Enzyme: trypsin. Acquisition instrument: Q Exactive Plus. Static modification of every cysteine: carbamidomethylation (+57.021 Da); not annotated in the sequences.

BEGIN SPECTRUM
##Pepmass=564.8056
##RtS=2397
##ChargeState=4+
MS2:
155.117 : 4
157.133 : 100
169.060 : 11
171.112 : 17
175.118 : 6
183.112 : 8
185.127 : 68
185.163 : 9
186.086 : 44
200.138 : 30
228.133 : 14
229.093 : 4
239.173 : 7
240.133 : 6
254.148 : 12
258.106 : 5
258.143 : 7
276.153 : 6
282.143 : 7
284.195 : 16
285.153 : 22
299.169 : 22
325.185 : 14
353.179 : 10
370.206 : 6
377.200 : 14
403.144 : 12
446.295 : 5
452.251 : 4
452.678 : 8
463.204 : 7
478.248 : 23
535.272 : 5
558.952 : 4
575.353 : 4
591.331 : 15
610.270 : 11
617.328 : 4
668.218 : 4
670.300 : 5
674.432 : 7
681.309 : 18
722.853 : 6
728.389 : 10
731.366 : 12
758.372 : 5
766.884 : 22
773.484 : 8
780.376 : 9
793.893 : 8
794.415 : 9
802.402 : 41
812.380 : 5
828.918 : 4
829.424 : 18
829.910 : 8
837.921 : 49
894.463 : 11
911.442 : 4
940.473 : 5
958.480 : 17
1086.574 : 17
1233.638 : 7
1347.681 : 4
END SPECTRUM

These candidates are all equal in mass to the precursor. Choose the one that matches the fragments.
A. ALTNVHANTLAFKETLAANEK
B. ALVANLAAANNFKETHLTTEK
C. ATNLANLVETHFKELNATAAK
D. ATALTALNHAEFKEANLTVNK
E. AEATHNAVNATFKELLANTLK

Best fit: B
Matching b and y ions: 2 for A, 19 for B, 0 for C, 0 for D and 0 for E.

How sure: 0.99
What each peak is: 157.133: a2 | 171.112: int VA | 185.127: b2 | 186.086: int AN | 200.138: int NL-CO | 228.133: int NL | 229.093: int NN | 258.143: y2-H2O | 276.153: y2 | 284.195: b3 | 285.153: int VAN | 299.169: int ANL | 370.206: int ANLA | 377.200: y3 | 452.251: b5-NH3 | 478.248: y4 | 535.272: y14+++ | 558.952: y15+++ | 591.331: y5 | 617.328: y10++ | 722.853: y12-NH3++ | 728.389: y6 | 731.366: y12++ | 758.372: y13-NH3++ | 766.884: y13++ | 793.893: y14-NH3++ | 802.402: y14++ | 828.918: y15-H2O++ | 837.921: y15++ | 894.463: y16++ | 940.473: y8-H2O | 958.480: y8 | 1086.574: y9 | 1233.638: y10 | 1347.681: y11
Another precursor seems to contribute: AGLPDDKDVVAFQCR (3+), giving 175.118: y1 | 463.204: y3 | 610.270: y4 | 681.309: y5 | 780.376: y6 | 911.442: b9